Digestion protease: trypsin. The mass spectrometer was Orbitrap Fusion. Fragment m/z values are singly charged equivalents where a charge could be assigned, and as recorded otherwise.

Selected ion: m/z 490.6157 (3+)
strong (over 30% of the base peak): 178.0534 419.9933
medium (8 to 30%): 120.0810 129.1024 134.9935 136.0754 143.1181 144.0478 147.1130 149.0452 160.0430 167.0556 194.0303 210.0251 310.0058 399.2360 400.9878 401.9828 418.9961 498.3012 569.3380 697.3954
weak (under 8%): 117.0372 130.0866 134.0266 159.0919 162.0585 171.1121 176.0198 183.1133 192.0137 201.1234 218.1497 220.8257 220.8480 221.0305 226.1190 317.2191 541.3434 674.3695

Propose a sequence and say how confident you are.
RIEVAQVEDIVAK
Estimated probability: 99%

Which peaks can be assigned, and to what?
y1-H2O	129.1024
b5	569.3380
y1	147.1130
b4	498.3012
b6	697.3954
b3	399.2360
y2	218.1497
y6	674.3695
y1-NH3	130.0866
y3	317.2191
y2-NH3	201.1234
a5	541.3434

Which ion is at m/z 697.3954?
At m/z 697.3954: b6, corresponding to the first 6 residues (RIEVAQ), charge 1+.

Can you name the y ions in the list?
y1, y2, y3 and y6.